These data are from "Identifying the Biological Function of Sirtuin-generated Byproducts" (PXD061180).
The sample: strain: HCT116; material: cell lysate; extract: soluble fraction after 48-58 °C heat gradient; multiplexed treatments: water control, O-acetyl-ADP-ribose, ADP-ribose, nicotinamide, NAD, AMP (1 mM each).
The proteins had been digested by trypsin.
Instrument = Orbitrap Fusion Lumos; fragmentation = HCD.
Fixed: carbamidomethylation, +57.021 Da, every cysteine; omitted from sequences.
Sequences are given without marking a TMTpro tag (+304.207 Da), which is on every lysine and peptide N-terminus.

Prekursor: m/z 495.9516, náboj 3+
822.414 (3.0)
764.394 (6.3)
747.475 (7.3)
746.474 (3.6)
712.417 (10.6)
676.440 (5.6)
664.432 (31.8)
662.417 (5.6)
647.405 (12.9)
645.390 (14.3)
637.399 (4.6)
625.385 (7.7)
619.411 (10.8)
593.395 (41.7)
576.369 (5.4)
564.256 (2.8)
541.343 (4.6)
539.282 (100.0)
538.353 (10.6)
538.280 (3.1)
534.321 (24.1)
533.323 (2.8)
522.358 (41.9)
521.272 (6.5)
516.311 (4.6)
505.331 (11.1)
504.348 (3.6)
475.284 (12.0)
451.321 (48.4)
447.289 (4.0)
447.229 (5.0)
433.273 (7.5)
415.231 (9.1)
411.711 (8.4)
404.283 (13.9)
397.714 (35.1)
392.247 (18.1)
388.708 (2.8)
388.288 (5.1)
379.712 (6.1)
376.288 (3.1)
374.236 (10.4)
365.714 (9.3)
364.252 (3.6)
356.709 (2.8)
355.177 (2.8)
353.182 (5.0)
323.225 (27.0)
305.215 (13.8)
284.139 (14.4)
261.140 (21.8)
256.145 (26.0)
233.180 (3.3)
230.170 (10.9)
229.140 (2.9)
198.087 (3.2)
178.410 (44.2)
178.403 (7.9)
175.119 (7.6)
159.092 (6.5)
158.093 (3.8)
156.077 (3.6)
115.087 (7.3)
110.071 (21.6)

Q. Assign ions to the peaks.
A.
- Imm-W, 159.09
- PW-CO internal, 256.15
- PW internal, 284.14
- tag ion, 305.22
- PWA internal, 355.18
- a1, 364.25
- b1, 392.25
- y1, 451.32
- b2-CH4SO, 475.28
- y2-H2O, 504.35
- y2-NH3, 505.33
- b2-H2O, 521.27
- y2, 522.36
- b2, 539.28
- y3-NH3, 576.37
- y3, 593.40
- y4-NH3, 647.41
- y4, 664.43
- b4, 822.41

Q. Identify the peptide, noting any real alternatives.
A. SM[+15.9949]PWAAAK
Certainty: 99%
Not ruled out: none